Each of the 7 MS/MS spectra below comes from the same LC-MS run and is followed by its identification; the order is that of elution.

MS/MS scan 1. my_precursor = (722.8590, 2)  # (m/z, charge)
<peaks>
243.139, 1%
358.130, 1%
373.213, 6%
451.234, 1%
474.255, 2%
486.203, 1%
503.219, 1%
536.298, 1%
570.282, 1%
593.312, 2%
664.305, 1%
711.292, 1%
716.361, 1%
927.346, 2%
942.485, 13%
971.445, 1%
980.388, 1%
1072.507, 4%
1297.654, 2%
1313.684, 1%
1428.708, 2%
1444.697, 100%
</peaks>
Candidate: MENKPEEITPEK
How sure: 90%
Theoretical neutral mass: 1443.6915 Da; Bond coverage: 4 of 11; Precursor neutral mass: 1443.703 Da; Stretches of unproven order: E2-K4, P5-I8, P10-K12
Explained peaks: 942.485 -> y8+; 373.213 -> y3+; 1072.507 -> b9+; 474.255 -> y4+; 971.445 -> b8+; 486.203 -> b4-NH3+; 1313.684 -> y11+; 503.219 -> b4+

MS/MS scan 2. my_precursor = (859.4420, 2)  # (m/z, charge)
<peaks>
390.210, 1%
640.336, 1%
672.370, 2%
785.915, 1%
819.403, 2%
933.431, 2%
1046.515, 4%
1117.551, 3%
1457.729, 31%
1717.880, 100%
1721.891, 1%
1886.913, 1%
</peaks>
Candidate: FLPDKAIDALDEAGSR
How sure: 90%
Theoretical neutral mass: 1716.8683 Da; Bond coverage: 6 of 15; Precursor neutral mass: 1716.869 Da; Stretches of unproven order: P3-K5, D8-E12, A13-R16
Explained peaks: 1717.880 -> prec+; 1457.729 -> y14+; 1046.515 -> y10+; 1117.551 -> y11+; 672.370 -> b6+; 933.431 -> y9+; 785.915 -> y15++; 640.336 -> PDKAID internal; 390.210 -> y4+

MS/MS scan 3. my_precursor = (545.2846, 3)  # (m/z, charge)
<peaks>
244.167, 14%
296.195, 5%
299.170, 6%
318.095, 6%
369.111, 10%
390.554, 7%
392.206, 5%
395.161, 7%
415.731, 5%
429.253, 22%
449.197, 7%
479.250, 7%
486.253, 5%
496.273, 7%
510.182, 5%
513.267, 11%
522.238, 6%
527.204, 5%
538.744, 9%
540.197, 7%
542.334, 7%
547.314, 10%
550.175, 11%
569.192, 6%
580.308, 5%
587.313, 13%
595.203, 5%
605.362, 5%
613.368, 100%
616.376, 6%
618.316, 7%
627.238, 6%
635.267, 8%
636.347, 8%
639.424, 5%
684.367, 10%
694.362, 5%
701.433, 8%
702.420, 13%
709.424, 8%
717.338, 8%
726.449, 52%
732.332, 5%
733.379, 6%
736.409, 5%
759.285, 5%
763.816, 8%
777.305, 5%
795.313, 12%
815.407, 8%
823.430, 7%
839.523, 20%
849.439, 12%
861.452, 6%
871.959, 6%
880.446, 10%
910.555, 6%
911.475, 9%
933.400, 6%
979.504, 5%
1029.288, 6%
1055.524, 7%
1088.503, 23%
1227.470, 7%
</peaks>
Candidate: NLSDDYSLLAIQGPK
How sure: 90%
Theoretical neutral mass: 1632.8359 Da; Bond coverage: 6 of 14; Precursor neutral mass: 1632.832 Da; Stretches of unproven order: N1-S7, Q12-G13, P14-K15
Explained peaks: 613.368 -> y6+; 726.449 -> y7+; 429.253 -> y4+; 839.523 -> y8+; 244.167 -> y2+; 795.313 -> b7+; 709.424 -> y7-NH3+; 542.334 -> y5+; 299.170 -> IQG internal; 318.095 -> SDD internal; 527.204 -> b5-H2O+; 777.305 -> b7-H2O+

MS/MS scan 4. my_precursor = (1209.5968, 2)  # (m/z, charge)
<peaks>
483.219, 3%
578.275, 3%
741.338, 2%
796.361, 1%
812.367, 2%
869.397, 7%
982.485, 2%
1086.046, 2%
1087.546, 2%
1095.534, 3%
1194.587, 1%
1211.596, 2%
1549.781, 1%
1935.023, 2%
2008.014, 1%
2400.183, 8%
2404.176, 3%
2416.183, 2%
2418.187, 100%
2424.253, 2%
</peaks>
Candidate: TFYAQGQTGQQLLLGAYSAMNR
How sure: 90%
Theoretical neutral mass: 2417.1798 Da; Bond coverage: 7 of 21; Precursor neutral mass: 2417.179 Da; Stretches of unproven order: T1-A4, Q5-Q7, T8-L13, S18-R22
Explained peaks: 2418.187 -> prec+; 869.397 -> y8+; 578.275 -> y5+; 483.219 -> b4+; 741.338 -> y6+; 812.367 -> y7+; 982.485 -> y9+; 796.361 -> b7+; 1549.781 -> b14+

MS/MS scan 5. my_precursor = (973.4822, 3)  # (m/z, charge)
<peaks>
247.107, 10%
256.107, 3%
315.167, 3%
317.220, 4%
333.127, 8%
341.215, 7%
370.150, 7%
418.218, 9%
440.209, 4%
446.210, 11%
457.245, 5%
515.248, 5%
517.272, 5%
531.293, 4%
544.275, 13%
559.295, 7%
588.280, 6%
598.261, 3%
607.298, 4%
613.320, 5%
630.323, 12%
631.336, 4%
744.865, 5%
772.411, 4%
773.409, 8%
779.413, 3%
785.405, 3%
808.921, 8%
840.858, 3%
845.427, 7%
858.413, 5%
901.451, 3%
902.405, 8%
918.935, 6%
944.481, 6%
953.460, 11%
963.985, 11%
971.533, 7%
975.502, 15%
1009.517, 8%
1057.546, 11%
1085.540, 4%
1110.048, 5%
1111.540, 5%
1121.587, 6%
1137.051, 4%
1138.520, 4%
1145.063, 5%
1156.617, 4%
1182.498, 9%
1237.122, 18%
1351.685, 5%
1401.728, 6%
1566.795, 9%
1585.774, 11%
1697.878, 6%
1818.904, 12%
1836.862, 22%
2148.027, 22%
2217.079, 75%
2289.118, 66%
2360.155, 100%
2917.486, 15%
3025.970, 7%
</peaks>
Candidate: MSNIIAAAEITNADAIHPGYGFLSENAK
How sure: 90%
Theoretical neutral mass: 2917.4280 Da; Bond coverage: 8 of 27; Precursor neutral mass: 2917.425 Da; Stretches of unproven order: M1-N3, I10-N12, A13-P18, G19-K28
Explained peaks: 2360.155 -> y23+; 2289.118 -> y22+; 1237.122 -> y24++; 630.323 -> b6+; 446.210 -> b4+; 418.218 -> a4+; 1009.517 -> y19++; 333.127 -> b3+; 559.295 -> b5+; 845.427 -> y16++; 1145.063 -> y22++; 1085.540 -> y10+; 772.411 -> b8+; 315.167 -> y3-NH3+; 901.451 -> b9+

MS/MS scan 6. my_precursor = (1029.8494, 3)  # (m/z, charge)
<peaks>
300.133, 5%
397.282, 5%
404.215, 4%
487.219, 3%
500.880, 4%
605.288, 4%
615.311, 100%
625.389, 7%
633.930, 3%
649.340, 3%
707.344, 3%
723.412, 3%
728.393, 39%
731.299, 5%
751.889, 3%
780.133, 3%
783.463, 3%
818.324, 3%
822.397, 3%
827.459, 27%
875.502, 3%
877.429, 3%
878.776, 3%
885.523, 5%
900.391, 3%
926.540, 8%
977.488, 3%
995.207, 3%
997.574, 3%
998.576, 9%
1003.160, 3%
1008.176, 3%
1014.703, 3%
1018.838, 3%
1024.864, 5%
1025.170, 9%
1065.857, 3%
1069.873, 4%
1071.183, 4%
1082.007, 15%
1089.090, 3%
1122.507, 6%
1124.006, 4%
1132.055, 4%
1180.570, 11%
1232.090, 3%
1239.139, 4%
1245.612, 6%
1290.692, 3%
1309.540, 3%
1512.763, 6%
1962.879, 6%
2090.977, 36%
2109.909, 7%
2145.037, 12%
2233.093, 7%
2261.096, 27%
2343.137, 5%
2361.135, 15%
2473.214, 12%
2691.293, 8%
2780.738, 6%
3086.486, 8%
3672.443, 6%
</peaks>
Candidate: IIGIDLGTTNSC(cam)VSVMEGNEAVVIPNAEGK
How sure: 90%
Theoretical neutral mass: 3086.5264 Da; Bond coverage: 11 of 29; Precursor neutral mass: 3086.526 Da; Stretches of unproven order: I1-I4, D5-L6, G7-T8, T9-C12, V13-E17, G18-E20, P25-N26, A27-K30
Explained peaks: 615.311 -> y6+; 728.393 -> y7+; 2090.977 -> b20+; 827.459 -> y8+; 2261.096 -> b22+; 2473.214 -> b24+; 2691.293 -> y26+; 926.540 -> y9+; 2233.093 -> a22+; 625.389 -> b6+; 1512.763 -> b15-H2O+; 1245.612 -> b12+; 397.282 -> b4+; 2343.137 -> b23-NH3+; 404.215 -> y4+; 1232.090 -> y24++; 783.463 -> b8+; 649.340 -> y13++; 997.574 -> y10+

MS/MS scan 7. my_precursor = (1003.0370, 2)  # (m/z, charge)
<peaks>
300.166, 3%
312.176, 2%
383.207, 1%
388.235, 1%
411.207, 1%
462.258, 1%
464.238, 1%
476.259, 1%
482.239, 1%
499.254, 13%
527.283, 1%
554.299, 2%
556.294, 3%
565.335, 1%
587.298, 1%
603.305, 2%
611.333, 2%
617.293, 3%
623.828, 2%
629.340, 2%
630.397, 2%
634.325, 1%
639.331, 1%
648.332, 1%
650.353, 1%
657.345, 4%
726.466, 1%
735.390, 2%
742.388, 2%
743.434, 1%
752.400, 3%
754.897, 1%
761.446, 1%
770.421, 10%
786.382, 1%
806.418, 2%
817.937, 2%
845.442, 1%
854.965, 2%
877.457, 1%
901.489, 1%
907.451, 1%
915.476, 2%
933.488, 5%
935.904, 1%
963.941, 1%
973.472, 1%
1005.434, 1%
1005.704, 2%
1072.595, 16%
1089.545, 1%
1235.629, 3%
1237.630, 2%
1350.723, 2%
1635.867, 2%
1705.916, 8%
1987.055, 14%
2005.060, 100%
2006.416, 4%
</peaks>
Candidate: WLAQGTIYPDVIESVSVK
How sure: 90%
Theoretical neutral mass: 2004.0568 Da; Bond coverage: 7 of 17; Precursor neutral mass: 2004.059 Da; Stretches of unproven order: W1-L2, Q4-G5, P9-V11, I12-K18
Explained peaks: 1072.595 -> y10+; 770.421 -> b7+; 1705.916 -> y16+; 933.488 -> b8+; 657.345 -> b6+; 1235.629 -> y11+; 752.400 -> b7-H2O+; 556.294 -> b5+; 300.166 -> b2+; 915.476 -> b8-H2O+; 817.937 -> y15++; 629.340 -> a6+; 639.331 -> b6-H2O+; 901.489 -> y17-NH3++; 743.434 -> y7-H2O+; 482.239 -> b4-NH3+; 761.446 -> y7+

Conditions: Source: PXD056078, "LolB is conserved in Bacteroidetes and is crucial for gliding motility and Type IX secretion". The sample derives from Flavobacterium johnsoniae. Protease used: trypsin. The instrument was timsTOF Pro.